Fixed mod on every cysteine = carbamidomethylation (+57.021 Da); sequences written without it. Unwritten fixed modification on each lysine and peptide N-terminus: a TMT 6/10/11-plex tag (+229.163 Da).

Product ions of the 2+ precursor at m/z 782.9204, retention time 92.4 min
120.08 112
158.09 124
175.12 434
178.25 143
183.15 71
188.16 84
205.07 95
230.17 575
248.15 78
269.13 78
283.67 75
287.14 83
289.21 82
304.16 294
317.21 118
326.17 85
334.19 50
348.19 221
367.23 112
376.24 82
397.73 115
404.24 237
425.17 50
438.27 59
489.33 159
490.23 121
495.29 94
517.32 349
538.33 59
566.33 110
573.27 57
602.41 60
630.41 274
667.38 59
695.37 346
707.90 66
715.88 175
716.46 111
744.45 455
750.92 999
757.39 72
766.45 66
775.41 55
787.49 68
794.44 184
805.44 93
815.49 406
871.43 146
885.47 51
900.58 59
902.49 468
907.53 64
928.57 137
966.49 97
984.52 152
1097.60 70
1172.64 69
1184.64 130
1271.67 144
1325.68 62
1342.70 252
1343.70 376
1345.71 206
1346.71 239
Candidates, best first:
- SSLLNALM(+15.99)GEER: 99%
Modified residues: oxidation on M8; Molecular formula: C62[13C]4H114N17[15N]O23S; Monoisotopic mass: 1563.8129 Da; Precursor error: +8.5 ppm; Matched intensity: 55%; Bond coverage: 10 of 11; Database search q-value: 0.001; Taxon: Desulfitobacterium hafniense; Measured neutral mass: 1563.826 Da
Interpreted peaks: 750.92 [p-CH4SO++]; 230.17 [cleaved tag]; 744.45 [b(5)+]; 175.12 [y(1)+]; 815.49 [b(6)+]; 517.32 [b(3)+]; 304.16 [y(2)+]; 630.41 [b(4)+]; 404.24 [b(2)+]; 489.33 [a(3)+]; 984.52 [y(9)-CH4SO+]; 871.43 [y(8)-CH4SO+]; 928.57 [b(7)+]; 1184.64 [y(11)-CH4SO+]; 158.09 [y(1)-NH3+]; 490.23 [y(4)+]; 317.21 [b(1)+]; 716.46 [a(5)+]; 287.14 [y(2)-NH3+]; 376.24 [a(2)+]; 289.21 [a(1)+]; 757.39 [y(7)-CH4SO+]; 1097.60 [y(10)-CH4SO+]; 787.49 [a(6)+]; 602.41 [a(4)+]; 900.58 [a(7)+]; 573.27 [y(5)-CH4SO+]

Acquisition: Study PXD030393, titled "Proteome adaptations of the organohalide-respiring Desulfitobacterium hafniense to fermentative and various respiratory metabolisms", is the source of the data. organism=Desulfitobacterium hafniense DCB-2. Recorded for this sample: strain: DCB-2; material: cells; extract: OFF-Gel peptide fraction; fraction: 02. The protease used was trypsin. The instrument was Orbitrap Fusion Lumos, and the fragmentation method was HCD.